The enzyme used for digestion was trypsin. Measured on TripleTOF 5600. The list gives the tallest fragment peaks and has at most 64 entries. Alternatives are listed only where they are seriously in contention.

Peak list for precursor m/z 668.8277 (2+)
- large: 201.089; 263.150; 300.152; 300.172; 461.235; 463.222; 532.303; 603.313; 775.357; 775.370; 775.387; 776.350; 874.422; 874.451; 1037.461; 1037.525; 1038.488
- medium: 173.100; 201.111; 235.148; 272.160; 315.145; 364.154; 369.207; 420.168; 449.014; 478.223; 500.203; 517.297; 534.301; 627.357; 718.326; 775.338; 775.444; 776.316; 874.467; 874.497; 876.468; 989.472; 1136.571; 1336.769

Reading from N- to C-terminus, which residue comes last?
The residue is lysine (K).

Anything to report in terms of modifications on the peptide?
Nope.

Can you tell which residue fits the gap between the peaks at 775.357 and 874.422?
The observed gap, 99.065, agrees with the residue mass of valine (V), 99.068.

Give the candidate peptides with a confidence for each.
1) AEVYVGDAAGQEK, 0.99

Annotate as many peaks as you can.
603.31 is y6+ | 874.42 is y9+ | 201.09 is b2+ | 300.15 is b3+ | 1037.46 is y10+ | 461.24 is y4+ | 775.36 is y8+ | 463.22 is b4+ | 1136.57 is y11+ | 272.16 is a3+ | 718.33 is y7+

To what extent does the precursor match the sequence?
The m/z calculates to 668.8226, so the error is +7.6 ppm.

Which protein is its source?
DUF538 family protein (LOC103650536, A0A1D6MWZ7, Zea mays), residues 13 to 25; the same sequence is also encoded elsewhere (other genes: 1).

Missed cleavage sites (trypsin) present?
None present.